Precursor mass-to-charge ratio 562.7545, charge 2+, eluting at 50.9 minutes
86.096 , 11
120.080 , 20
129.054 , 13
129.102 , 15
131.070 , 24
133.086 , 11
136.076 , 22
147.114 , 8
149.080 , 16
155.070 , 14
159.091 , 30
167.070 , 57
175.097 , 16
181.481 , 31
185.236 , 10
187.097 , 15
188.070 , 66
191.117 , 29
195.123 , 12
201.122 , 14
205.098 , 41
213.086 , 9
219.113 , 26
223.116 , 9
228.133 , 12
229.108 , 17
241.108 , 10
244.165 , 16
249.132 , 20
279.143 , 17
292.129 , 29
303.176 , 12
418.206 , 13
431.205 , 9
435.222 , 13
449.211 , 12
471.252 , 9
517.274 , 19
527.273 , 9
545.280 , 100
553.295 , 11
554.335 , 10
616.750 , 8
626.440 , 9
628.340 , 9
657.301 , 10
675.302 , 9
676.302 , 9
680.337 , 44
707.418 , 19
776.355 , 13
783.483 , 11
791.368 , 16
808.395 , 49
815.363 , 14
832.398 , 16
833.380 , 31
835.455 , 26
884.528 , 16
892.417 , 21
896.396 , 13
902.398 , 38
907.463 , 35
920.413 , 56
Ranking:
1. EYRPETGSW, 99%
Modified residues: none; Molecular formula: C50H69N13O17; Bond coverage: 6 of 8; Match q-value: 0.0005; From protein: Nuclear pore complex protein Nup98-Nup96 (NUP98, P52948); Neutral mass: 1123.494 Da
Labelled peaks: Imm-Y (136.076), Imm-W (159.091), y1 (205.098), y2 (292.129), b3-H2O (431.205), b3 (449.211), b5-H2O (657.301), b5 (675.302), y6 (676.302), b6 (776.355), b7-H2O (815.363), y7 (832.398), b7 (833.380), a8 (892.417), b8-H2O (902.398), b8 (920.413)

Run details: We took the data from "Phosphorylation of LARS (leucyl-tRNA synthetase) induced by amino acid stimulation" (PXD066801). In terms of species, the sample is from Homo sapiens. The study asks which post-translational modifications leucyl-tRNA synthetase (LARS) acquires when cells are stimulated with amino acids, linked to its lysosomal, mTORC1-activating role. FLAG-tagged LARS expressed in HEK293T cells was affinity-purified after 24 h amino acid starvation or after 1 h amino acid restimulation, and the LARS gel band was analysed for phosphorylation. Recorded for this sample: strain: HEK293T; material: cells; genotype: overexpression of FLAG-tagged LARS; extract: anti-FLAG affinity purification, in-gel digest of LARS band. Enzyme used for proteolysis: trypsin. Tandem mass spectra were obtained on Orbitrap Eclipse.